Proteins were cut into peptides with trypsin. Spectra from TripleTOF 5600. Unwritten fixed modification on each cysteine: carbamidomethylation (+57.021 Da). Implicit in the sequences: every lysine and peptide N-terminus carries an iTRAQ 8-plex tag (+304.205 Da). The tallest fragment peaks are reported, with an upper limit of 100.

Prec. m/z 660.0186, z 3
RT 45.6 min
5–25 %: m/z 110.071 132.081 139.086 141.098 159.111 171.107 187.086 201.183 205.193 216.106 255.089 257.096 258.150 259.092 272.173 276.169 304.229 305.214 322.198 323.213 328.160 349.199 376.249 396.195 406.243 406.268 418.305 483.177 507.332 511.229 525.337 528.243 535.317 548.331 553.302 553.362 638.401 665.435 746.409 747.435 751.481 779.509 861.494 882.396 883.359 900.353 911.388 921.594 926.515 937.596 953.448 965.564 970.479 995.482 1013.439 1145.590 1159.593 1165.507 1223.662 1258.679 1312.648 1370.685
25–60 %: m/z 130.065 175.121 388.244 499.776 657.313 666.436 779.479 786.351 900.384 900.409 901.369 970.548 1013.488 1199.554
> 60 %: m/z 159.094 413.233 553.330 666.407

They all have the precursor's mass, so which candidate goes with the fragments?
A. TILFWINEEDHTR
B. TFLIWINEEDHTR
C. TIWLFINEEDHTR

B.

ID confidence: 99%
Matched peaks: 175.121 (y1+); 276.169 (y2+); 413.233 (y3+); 528.243 (y4+); 657.313 (y5+); 786.351 (y6+); 900.384 (y7+); 1013.488 (y8+); 1199.554 (y9+); 1312.648 (y10+); 406.268 (b1+); 553.330 (b2+); 666.407 (b3+); 779.509 (b4+); 965.564 (b5+); 396.195 (y3-NH3+); 511.229 (y4-NH3+); 882.396 (y7-H2O+); 883.359 (y7-NH3+); 995.482 (y8-H2O+); 535.317 (b2-H2O+); 525.337 (a2+); 937.596 (a5+); 110.071 (imm(H)); 159.094 (imm(W)); 305.214 (intact tag)